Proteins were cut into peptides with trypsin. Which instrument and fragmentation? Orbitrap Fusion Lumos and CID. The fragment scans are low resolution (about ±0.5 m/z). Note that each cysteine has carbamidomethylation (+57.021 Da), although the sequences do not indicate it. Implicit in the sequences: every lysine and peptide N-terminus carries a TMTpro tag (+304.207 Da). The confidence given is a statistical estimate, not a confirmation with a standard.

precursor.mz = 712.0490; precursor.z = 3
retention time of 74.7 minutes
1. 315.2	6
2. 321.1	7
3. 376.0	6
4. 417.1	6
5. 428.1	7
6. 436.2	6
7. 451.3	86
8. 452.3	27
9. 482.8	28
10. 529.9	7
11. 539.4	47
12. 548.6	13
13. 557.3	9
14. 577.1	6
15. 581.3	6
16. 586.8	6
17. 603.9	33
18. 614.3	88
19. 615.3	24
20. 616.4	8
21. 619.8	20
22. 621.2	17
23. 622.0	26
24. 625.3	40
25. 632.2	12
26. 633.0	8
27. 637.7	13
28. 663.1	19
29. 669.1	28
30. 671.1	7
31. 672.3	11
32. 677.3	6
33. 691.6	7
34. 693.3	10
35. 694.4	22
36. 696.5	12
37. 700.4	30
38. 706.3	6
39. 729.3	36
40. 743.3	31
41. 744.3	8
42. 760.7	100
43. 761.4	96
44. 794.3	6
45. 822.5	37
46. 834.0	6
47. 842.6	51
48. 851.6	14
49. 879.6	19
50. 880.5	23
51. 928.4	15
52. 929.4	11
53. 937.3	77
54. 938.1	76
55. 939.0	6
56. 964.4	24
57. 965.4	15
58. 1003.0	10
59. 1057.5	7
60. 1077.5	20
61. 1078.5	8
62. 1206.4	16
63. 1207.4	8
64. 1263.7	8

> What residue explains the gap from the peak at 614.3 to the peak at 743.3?
For a gap of 129.0, the match is glutamate (E), with residue mass 129.0.

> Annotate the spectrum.
451.3 is y1 +K; 614.3 is y2 +Y; 743.3 is y3 +E; 436.2 is y4(2+) +Q; 928.4 is y5 +G; 1057.5 is y6 +E; 693.3 is b3 +CDI; 794.3 is b4 +T; 964.4 is b6 +GL; 482.8 is b6(2+); 1077.5 is b7 +L; 539.4 is b7(2+); 1206.4 is b8 +E; 603.9 is b8(2+); 1263.7 is b9 +G; 632.2 is b9(2+); 696.5 is b10(2+) +Q; 760.7 is b11(2+) +E; 842.6 is b12(2+) +Y; 706.3 is p-H2O(3+); 452.3 is y1+i; 615.3 is y2+i; 744.3 is y3+i; 929.4 is y5+i; 965.4 is b6+i; 1078.5 is b7+i; 1207.4 is b8+i

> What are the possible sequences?
CDITGLLEGQEYK (confidence 99%)

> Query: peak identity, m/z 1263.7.
The annotation at m/z 1263.7 is b9, which stands for the first 9 residues (CDITGLLEG), charge 1+.